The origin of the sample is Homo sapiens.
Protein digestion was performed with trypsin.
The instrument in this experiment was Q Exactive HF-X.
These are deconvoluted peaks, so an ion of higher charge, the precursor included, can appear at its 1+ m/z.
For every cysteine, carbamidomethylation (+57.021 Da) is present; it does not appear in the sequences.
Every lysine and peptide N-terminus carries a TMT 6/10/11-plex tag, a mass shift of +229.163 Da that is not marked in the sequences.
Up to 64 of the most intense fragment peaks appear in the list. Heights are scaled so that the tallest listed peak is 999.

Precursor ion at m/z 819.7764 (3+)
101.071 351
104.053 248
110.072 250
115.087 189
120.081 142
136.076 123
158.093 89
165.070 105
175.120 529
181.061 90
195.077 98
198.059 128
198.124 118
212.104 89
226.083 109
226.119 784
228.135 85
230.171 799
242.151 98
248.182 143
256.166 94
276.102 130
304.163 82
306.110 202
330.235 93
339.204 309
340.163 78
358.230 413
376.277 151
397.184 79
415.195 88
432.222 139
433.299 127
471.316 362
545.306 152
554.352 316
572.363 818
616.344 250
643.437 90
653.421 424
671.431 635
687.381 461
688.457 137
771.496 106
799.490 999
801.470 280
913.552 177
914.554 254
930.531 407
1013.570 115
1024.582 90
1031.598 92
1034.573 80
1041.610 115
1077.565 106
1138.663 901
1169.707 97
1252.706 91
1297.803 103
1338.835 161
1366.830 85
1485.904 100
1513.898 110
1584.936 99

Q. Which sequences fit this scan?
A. {"QLTVQMM[Oxidation]QNPQILAALQER": "very high"}

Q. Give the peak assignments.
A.
b5: 799.490
y10: 1138.663
b3: 572.363
tag ion: 230.171
int. PQ: 226.119
b4: 671.431
y1: 175.120
y6: 687.381
b4-H2O: 653.421
b1: 358.230
b6: 930.531
b2: 471.316
Q immonium: 101.071
b3-H2O: 554.352
int. PQI: 339.204
y5: 616.344
M immonium: 104.053
y8: 913.552
y4: 545.306
y3: 432.222
int. M[Oxidation]Q: 276.102
int. PQ-CO: 198.124
b7-CH4SO: 1013.570
y9: 1041.610
a5: 771.496
b7: 1077.565
int. QI: 242.151
int. LAA: 256.166
a1: 330.235
y11: 1252.706
a4: 643.437
y9-NH3: 1024.582
int. NP: 212.104
y1-NH3: 158.093
y3-NH3: 415.195
int. VQ: 228.135
y2: 304.163
int. QNP: 340.163